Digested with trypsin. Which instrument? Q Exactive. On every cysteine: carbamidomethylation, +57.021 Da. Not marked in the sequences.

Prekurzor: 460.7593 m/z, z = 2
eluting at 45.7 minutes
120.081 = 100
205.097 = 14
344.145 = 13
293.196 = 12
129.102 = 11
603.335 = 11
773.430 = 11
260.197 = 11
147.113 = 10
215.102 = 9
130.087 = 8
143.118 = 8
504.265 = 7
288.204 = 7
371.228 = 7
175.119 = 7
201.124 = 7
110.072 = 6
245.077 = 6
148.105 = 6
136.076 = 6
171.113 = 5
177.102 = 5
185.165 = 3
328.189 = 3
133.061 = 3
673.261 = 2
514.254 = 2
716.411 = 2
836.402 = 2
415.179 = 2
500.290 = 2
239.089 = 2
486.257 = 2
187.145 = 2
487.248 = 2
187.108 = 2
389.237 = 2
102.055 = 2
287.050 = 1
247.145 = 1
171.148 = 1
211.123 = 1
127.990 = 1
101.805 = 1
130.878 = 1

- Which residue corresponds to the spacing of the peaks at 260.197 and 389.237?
  For a gap of 129.040, the match is glutamate (E), with residue mass 129.043.

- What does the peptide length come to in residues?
  The peptide is 8 residues long.

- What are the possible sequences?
  1. FGIVDEIK (0.99)

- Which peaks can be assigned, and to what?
  immonium E (102.06); immonium F (120.08); y1-18 (129.10); y1-17 (130.09); int(GI-28) (143.12); y1 (147.11); int(GI) (171.11); a2 (177.10); int(VD-28) (187.11); b2 (205.10); int(VD) (215.10); int(DE) (245.08); y2 (260.20); int(IVD) (328.19); int(VDE) (344.15); y3-18 (371.23); y3 (389.24); y4-18 (486.26); y4 (504.27); y5 (603.34); y6 (716.41); y7 (773.43)

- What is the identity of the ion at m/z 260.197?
  m/z 260.197 is y2: the last 2 residues (IK), charge 1+.

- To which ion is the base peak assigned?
  That's immonium F at m/z 120.081, in other words the immonium ion of phenylalanine.

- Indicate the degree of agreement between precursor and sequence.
  We calculate m/z 460.7580, so the error is +2.8 ppm.